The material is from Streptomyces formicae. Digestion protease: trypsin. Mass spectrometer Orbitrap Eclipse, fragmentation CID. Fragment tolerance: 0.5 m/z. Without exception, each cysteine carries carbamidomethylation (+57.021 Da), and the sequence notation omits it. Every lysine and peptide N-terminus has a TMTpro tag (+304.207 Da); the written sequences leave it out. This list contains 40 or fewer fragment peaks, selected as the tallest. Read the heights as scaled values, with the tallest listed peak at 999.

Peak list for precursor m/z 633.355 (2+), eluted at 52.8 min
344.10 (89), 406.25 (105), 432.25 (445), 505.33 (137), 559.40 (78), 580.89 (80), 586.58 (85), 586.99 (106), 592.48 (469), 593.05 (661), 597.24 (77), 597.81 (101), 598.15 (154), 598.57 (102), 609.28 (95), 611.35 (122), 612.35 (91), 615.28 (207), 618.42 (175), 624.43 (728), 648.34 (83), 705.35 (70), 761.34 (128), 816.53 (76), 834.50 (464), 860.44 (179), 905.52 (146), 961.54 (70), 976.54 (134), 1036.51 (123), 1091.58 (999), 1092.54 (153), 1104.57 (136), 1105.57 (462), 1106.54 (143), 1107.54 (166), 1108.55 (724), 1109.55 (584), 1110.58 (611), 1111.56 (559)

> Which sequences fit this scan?
TVLSEAADR
ID confidence: 99%

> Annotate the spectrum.
* 344.10 = y3-NH3
* 406.25 = b1
* 432.25 = y4
* 505.33 = b2
* 618.42 = b3
* 624.43 = precursor-H2O 2+
* 648.34 = y6
* 705.35 = b4
* 761.34 = y7
* 816.53 = b5-H2O
* 834.50 = b5
* 860.44 = y8
* 905.52 = b6
* 976.54 = b7
* 1091.58 = b8
* 1092.54 = b8 M+1

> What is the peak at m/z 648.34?
The peak at m/z 648.34 is y6: the last 6 residues (SEAADR), charge 1+.

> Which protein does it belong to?
Nucleopolyhedrovirus P10 family protein (KY5_1754, A0A291Q591), residues 105 to 113.

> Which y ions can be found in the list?
y4, y6, y7 and y8.

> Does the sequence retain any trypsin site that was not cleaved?
No missed cleavages.